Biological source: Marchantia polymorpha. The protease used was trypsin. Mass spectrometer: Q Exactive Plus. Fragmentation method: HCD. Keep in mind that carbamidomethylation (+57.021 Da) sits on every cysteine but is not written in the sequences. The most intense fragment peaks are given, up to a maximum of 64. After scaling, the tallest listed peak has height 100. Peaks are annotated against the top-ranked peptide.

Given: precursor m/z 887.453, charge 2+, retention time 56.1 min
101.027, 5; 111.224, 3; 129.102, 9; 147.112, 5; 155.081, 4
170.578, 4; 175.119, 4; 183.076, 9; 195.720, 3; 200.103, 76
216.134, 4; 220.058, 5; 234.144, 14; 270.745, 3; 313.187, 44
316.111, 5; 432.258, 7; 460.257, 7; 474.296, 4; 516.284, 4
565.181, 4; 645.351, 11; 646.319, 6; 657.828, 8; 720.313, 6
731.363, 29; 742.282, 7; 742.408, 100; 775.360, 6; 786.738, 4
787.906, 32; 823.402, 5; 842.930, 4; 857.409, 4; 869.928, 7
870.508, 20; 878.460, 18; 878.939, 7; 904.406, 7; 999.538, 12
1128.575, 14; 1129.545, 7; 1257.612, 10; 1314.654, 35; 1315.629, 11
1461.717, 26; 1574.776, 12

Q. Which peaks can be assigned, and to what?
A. {"y1 +K": 147.11, "y2 +S": 234.14, "y7": 645.35, "y8 +P": 742.41, "y9 +K": 870.51, "y10 +E": 999.54, "y11 +E": 1128.58, "y12 +E": 1257.61, "y13 +G": 1314.65, "y13(2+)": 657.83, "y14 +F": 1461.72, "y14(2+)": 731.36, "y15 +L": 1574.78, "y15(2+)": 787.91, "b2 +AQ": 200.10, "b3 +L": 313.19, "b4 +F": 460.26, "b6 +GE": 646.32, "b7 +E": 775.36, "b8 +E": 904.41, "b10 +KP": 1129.55, "y1-H2O": 129.10, "y2-H2O": 216.13, "y16-H2O(2+)": 842.93, "b2-NH3": 183.08, "a4": 432.26, "prec-H2O(2+)": 878.46, "prec-NH3(2+)": 878.94, "PG internal": 155.08, "GEE internal": 316.11}

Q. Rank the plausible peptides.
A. AQLFGEEEKPPGGSLSK (confidence 0.99)

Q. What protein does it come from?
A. Eukaryotic translation initiation factor 2A (Mp_4g10950, A0AAF6B8M8), residues 456 to 472.

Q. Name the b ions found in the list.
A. b2, b3, b4, b6, b7, b8 and b10.

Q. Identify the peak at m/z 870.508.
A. That peak, m/z 870.508, is y9: the last 9 residues (KPPGGSLSK), charge 1+.

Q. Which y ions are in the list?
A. y1, y2, y7, y8, y9, y10, y11, y12, y13, y14 and y15.